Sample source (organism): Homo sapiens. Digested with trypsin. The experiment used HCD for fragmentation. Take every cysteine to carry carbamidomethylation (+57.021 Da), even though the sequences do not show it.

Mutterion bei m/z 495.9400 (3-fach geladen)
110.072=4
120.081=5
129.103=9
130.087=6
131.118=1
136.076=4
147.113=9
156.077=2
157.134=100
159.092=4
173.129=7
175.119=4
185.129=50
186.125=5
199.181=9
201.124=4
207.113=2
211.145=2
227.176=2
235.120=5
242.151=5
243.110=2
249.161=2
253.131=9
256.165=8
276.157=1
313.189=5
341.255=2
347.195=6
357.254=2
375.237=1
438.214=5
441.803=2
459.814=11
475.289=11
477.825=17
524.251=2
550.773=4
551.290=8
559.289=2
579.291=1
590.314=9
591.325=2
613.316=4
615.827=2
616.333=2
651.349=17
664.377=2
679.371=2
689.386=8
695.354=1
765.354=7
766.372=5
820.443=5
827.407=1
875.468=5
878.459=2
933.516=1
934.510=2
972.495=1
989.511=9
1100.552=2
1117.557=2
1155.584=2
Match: ALAIQNWVDKAEK (prob. 0.99)
Chemical formula: C67H108N18O20
Calculated monoisotopic mass: 1484.7987 Da
Bonds covered: 11 of 12
Organism: Homo sapiens
Measured neutral mass: 1484.798 Da
Order not shown by the fragments: A1-L2
What each peak is: a2 (157.134) | b2 (185.129) | y11^2 (651.349) | y4 (475.289) | y5 (590.314) | y1 (147.113) | y8 (989.511) | y1-H2O (129.103) | b3 (256.165) | y6 (689.386) | y3 (347.195) | y1-NH3 (130.087) | internal-IQ (242.151) | y7 (875.468) | internal-AIQ (313.189) | y9-NH3^2 (550.773) | immonium W (159.092) | y9^2 (559.289) | y9-NH3 (1100.552) | y10^2 M+1 (616.333) | internal-QN (243.110) | y10^2 (615.827) | y9 (1117.557) | y2 (276.157)